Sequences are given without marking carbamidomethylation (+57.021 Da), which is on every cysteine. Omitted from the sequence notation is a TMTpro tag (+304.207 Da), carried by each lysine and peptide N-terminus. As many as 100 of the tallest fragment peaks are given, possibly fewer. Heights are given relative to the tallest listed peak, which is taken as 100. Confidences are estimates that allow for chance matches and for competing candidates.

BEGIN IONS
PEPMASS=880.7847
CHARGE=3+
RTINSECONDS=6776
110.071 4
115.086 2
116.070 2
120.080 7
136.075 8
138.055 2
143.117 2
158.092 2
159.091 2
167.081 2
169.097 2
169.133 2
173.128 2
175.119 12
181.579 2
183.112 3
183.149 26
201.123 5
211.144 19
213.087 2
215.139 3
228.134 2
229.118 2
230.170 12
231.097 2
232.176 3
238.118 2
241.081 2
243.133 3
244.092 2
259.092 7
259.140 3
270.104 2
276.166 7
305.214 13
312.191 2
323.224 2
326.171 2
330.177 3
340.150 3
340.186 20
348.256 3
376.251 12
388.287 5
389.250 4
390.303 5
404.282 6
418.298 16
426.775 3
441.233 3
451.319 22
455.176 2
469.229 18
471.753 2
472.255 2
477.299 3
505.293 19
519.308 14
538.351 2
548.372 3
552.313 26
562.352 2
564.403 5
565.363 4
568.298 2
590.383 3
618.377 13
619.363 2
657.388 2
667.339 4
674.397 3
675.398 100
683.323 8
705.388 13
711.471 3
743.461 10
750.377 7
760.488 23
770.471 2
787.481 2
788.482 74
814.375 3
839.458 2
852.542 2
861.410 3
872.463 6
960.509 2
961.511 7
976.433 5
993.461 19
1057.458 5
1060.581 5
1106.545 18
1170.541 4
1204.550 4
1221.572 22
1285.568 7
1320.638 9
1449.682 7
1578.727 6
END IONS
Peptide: AELGIPLEEVDLNEM[+15.9949]DYLTR
Assignment confidence: very high
Competing matches: none
Molecular formula: C109[13C]7H187N25[15N]2O40S | Calculated mass: 2639.3325 Da | Mass error: -0.1 ppm | Intensity explained: 62%
Annotation: 175.12 is y1, 276.17 is y2, 389.25 is y3, 552.31 is y4, 667.34 is y5, 814.38 is y6, 1057.46 is y8, 1170.54 is y9, 1285.57 is y10, 376.25 is b1, 505.29 is b2, 618.38 is b3, 675.40 is b4, 788.48 is b5, 158.09 is y1-NH3, 259.14 is y2-NH3, 750.38 is y6-CH4SO, 993.46 is y8-CH4SO, 1106.55 is y9-CH4SO, 1221.57 is y10-CH4SO, 1320.64 is y11-CH4SO, 1449.68 is y12-CH4SO, 1578.73 is y13-CH4SO, 657.39 is b4-H2O, 770.47 is b5-H2O, 348.26 is a1, 477.30 is a2, 590.38 is a3, 760.49 is a5, 340.19 is internal-PLE, 469.23 is internal-PLEE, 568.30 is internal-PLEEV, 683.32 is internal-PLEEVD, 136.08 is imm. Y, 305.21 is cleaved tag

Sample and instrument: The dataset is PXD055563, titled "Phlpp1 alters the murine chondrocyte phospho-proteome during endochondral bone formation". The sample was prepared from Mus musculus. The sample: material: chondrocytes; extract: total protein (unenriched); fraction: 04. The digesting enzyme was trypsin. MS instrument: Orbitrap Fusion Lumos.